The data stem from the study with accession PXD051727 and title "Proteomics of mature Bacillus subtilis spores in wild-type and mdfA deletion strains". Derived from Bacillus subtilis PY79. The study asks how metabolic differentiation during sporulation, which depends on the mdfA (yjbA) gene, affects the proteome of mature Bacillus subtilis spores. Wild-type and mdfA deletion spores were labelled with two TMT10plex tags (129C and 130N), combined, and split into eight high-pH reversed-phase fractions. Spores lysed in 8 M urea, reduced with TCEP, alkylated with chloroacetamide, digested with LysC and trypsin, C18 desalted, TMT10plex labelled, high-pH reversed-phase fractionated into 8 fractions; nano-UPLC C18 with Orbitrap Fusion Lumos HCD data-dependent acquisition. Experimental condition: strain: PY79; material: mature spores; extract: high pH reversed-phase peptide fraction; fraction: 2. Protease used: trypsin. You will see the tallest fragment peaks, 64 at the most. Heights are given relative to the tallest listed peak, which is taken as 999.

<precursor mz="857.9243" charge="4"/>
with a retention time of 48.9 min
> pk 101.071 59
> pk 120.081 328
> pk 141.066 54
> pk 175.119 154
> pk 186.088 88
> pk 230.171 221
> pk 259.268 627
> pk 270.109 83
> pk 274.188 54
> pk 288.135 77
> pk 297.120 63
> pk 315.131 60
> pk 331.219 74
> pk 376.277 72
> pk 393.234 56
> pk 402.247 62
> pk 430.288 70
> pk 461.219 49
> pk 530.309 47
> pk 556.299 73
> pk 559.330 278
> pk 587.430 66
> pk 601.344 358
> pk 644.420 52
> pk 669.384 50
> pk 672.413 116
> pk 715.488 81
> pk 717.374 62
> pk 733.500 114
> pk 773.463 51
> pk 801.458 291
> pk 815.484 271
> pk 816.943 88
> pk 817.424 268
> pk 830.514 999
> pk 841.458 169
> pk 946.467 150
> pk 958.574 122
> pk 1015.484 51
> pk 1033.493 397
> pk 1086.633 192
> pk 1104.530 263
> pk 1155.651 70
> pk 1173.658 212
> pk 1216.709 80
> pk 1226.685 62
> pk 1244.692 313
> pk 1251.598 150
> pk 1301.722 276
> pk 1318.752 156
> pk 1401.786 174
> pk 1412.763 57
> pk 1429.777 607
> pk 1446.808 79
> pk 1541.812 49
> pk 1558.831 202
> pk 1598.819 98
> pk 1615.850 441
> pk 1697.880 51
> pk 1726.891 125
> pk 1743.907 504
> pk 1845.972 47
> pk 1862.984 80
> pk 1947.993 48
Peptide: [+229.1629]-K[+229.1629]QN[+0.9840]QQSAGQQ[+0.9840]GQFGTEFASETDAQQVR
Probability: 60%
Competing matches: [+229.1629]-K[+229.1629]QN[+0.9840]QQSAGQ[+0.9840]QGQFGTEFASETDAQQVR (25%); [+229.1629]-K[+229.1629]QN[+0.9840]QQSAGQQGQ[+0.9840]FGTEFASETDAQQVR (10%)
Source protein: Small, acid-soluble spore protein gamma-type (sspE, P07784) | Location: 44-70 | Species: Bacillus subtilis
Fragment matches (first sequence): 101.071 imm(Q), 120.081 imm(F), 175.119 y1, 186.088 int. GQ, 230.171 tag ion, 274.188 y2, 315.131 int. GQQ[+0.9840], 402.247 y3, 530.309 y4, 587.430 b1, 601.344 y5, 715.488 b2, 817.424 y7, 830.514 b3, 946.467 y8, 958.574 b4, 1015.484 y9-18, 1033.493 y9, 1086.633 b5, 1104.530 y10, 1155.651 b6-18, 1173.658 b6, 1216.709 a7, 1226.685 b7-18, 1244.692 b7, 1251.598 y11, 1301.722 b8, 1401.786 a9, 1412.763 b9-17, 1429.777 b9, 1541.812 b10-17, 1558.831 b10, 1598.819 b11-17, 1615.850 b11, 1726.891 b12-17, 1743.907 b12, 1947.993 b14